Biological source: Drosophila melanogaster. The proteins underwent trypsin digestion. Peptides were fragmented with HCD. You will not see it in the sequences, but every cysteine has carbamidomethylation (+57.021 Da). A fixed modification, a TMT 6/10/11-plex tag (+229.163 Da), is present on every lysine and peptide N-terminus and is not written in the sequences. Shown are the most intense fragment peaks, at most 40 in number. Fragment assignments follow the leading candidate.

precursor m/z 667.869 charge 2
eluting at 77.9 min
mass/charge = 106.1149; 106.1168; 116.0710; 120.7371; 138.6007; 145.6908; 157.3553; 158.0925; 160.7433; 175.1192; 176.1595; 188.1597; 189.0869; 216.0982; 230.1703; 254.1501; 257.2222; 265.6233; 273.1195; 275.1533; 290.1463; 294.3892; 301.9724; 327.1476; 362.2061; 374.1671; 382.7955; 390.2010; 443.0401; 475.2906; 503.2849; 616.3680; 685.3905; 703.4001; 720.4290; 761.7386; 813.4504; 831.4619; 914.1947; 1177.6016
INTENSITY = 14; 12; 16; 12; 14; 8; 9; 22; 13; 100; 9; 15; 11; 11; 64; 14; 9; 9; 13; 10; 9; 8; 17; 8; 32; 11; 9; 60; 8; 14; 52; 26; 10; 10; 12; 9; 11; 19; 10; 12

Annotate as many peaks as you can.
y1 (175.1192); y2 (290.1463); b1 (390.2010); b2 (503.2849); b3 (616.3680); b4 (703.4001); b5 (831.4619); y1-NH3 (158.0925); y2-NH3 (273.1195); y3-NH3 (374.1671); b4-H2O (685.3905); b5-H2O (813.4504); a1 (362.2061); a2 (475.2906); internal-SQ (216.0982); tag ion (230.1703)

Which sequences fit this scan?
CLLSQLTDR (99%)

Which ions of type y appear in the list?
y1 and y2.

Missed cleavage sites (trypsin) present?
None.

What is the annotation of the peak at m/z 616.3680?
The signal at m/z 616.3680 corresponds to b3, namely the first 3 residues (CLL), charge 1+.

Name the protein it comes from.
DNA-directed RNA polymerase II subunit RPB2 (Polr2B, P08266), residues 162 to 170.